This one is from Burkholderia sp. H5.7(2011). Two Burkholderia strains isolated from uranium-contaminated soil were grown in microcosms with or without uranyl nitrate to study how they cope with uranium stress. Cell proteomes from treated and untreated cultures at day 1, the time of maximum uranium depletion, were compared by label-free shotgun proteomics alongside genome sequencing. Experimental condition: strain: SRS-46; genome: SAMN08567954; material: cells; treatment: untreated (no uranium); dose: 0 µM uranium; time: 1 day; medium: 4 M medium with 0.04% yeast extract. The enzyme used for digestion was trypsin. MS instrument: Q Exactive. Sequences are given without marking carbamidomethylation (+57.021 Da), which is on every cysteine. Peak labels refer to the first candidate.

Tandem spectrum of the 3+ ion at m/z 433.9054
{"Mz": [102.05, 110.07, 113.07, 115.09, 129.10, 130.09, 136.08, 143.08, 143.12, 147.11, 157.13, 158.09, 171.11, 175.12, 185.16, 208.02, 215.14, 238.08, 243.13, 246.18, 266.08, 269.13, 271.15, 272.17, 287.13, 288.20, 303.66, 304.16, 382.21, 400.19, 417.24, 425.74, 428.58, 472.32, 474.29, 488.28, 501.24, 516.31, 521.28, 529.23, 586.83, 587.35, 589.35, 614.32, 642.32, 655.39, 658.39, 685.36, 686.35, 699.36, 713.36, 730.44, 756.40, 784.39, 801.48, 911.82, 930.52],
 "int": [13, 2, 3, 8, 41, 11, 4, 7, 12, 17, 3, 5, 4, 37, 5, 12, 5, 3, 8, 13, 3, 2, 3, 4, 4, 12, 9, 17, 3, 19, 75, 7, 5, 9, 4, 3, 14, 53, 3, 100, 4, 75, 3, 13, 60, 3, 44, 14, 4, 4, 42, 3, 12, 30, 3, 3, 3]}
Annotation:
102.05: imm(E)
115.09: internal AA-28
143.08: internal AA
143.12: internal AV-28
158.09: y1-17
171.11: internal AV
175.12: y1
215.14: internal EL-28
243.13: internal EL
271.15: b2
287.13: y2-17
304.16: y2
417.24: y3
501.24: a4
516.31: y4
529.23: b4
587.35: y5
614.32: a5
642.32: b5
658.39: y6
685.36: a6
713.36: b6
756.40: a7
784.39: b7
Best candidate: RNEELAAVLER 99%
PTMs: none; Calculated mass: 1298.6943 Da; Share of listed intensity explained: 75%; Backbone bonds with an ion: 8 of 10; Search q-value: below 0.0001
Further peaks fit a co-eluting peptide: KLEEAGAKVEVK [z=3] - y1 147.11, y2 246.18, y4 474.29, b7 699.36, y7 730.44, y8 801.48, y9 930.52